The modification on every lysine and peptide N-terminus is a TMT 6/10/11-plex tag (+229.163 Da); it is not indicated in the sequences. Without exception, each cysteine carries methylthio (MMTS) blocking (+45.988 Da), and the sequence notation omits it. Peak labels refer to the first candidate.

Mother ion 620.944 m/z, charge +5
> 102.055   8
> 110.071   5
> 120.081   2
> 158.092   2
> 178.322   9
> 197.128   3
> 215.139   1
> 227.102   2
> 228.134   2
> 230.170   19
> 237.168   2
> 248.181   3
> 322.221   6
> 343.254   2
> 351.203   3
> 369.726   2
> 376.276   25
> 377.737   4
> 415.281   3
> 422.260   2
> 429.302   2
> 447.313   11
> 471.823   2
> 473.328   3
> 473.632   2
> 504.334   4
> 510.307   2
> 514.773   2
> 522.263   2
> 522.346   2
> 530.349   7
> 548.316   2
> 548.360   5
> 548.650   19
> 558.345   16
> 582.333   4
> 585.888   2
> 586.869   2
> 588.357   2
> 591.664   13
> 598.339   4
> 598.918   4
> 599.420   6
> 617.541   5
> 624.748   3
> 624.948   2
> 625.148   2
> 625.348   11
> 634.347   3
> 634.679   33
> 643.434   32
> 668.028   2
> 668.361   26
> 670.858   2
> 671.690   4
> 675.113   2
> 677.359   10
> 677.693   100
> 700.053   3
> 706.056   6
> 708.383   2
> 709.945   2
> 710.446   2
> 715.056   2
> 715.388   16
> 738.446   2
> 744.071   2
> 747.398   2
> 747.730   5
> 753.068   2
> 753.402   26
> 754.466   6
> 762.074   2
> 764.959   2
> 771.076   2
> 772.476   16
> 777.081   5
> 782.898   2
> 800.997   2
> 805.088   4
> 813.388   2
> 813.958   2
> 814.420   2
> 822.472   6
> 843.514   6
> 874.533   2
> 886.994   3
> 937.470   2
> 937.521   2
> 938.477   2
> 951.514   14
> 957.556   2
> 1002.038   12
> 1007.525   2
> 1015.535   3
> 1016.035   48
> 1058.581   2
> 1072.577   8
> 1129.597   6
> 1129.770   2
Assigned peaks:
- 102.06: imm(E)
- 197.13: int(LT[Dehydrated])
- 215.14: int(LT)
- 228.13: int(IN)
- 230.17: cleaved tag
- 322.22: y4^2
- 343.25: b1
- 376.28: y1
- 377.74: y5-H2O^2
- 415.28: b3^2
- 422.26: y6^2
- 429.30: y2-H2O
- 447.31: y2
- 471.82: b4^2
- 510.31: b9^3
- 522.35: b5^2
- 530.35: y3
- 548.65: b10^3
- 586.87: b6^2
- 591.66: b11^3
- 617.54: p-NH3^5
- 634.68: b12^3
- 643.43: y4
- 677.69: b13^3
- 715.39: b14^3
- 753.40: b15^3
- 754.47: y5-H2O
- 764.96: b9^2
- 772.48: y5
- 777.08: b16^3
- 813.96: b10-NH3^2
- 822.47: b10^2
- 843.51: y6
- 886.99: b11^2
- 951.51: b12^2
- 957.56: y7
- 1007.53: b13-NH3^2
- 1016.04: b13^2
- 1072.58: b14^2
- 1129.60: b15^2
Peptide: IKELTERAEDEEEINAELT[Dehydrated]AK
Probability correct: 80%
Observed mass: 3099.684 Da

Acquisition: The biological material was derived from Mus musculus. The sample: strain: C57BL/6J; material: quadriceps muscle; extract: TiO2 phosphopeptide enrichment (acetyl-lysine flow-through); sex: female; mixed groups: young, aged, aged + Corylin, pooled reference. Protease: trypsin. Instrument used: Orbitrap Fusion Lumos.